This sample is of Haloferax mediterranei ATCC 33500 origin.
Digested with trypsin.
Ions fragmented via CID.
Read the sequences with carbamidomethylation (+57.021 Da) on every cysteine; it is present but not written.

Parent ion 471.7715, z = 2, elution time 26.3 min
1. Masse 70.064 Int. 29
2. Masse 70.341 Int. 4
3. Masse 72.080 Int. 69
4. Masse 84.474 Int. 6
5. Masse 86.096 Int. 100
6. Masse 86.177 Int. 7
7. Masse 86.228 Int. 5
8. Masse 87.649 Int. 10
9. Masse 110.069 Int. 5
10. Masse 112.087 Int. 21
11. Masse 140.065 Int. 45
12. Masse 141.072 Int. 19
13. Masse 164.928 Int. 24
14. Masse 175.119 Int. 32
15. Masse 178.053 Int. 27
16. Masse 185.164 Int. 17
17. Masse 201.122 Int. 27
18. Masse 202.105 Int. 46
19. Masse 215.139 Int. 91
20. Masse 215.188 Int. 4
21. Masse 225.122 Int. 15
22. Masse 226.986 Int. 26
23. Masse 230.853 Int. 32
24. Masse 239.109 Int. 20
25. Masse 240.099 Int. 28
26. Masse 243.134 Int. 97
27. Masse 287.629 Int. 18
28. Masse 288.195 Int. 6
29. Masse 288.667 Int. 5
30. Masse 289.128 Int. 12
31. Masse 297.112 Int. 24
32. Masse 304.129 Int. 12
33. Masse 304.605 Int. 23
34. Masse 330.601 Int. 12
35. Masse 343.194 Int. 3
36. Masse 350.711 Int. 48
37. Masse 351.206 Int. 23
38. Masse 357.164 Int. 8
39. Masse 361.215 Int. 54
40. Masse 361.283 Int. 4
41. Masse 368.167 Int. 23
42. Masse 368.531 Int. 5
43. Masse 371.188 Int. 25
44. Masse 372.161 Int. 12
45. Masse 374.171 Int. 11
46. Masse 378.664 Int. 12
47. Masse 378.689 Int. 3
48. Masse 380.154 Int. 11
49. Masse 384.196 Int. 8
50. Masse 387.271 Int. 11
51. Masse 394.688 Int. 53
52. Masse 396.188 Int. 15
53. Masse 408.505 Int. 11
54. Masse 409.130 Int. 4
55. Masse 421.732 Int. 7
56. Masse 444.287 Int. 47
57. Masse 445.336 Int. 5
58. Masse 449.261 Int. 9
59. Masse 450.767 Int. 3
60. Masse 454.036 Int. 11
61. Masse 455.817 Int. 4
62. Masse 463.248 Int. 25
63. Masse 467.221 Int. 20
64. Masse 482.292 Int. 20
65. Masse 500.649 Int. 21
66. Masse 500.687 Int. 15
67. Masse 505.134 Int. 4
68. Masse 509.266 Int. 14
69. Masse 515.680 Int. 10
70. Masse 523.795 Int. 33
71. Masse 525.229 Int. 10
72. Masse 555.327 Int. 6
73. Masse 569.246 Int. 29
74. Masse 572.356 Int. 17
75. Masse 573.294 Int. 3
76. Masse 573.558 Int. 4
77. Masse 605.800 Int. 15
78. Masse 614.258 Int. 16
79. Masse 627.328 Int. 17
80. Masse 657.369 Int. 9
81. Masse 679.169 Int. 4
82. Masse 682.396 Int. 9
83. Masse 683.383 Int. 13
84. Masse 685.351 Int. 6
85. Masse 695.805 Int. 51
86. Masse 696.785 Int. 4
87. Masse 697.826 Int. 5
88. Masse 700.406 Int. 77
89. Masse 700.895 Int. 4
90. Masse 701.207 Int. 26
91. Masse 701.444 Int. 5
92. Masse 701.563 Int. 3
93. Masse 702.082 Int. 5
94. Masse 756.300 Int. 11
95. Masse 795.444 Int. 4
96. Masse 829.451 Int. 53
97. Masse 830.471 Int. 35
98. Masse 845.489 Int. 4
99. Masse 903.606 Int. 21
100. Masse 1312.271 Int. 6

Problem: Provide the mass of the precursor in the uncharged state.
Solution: Neutral mass = 2 × (m/z − 1.00728) = 941.528 Da.

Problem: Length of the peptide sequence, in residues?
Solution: It has 8 residues.

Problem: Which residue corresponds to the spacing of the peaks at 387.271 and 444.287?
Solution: The spacing comes out at 57.016. That corresponds to glycine (G), residue mass 57.021.

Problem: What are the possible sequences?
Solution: LEQQGVLR (prob. 99%)

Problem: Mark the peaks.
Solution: y1 = 175.119, y3 = 387.271, y4 = 444.287, y5 = 572.356, y6 = 700.406, y6^2+ = 350.711, y7 = 829.451, b2 = 243.134, b3 = 371.188, y5-NH3 = 555.327, y6-NH3 = 683.383, b2-H2O = 225.122, a2 = 215.139, a3 = 343.194, V immonium = 72.080, L/I immonium = 86.096, R-NH3 immonium = 112.087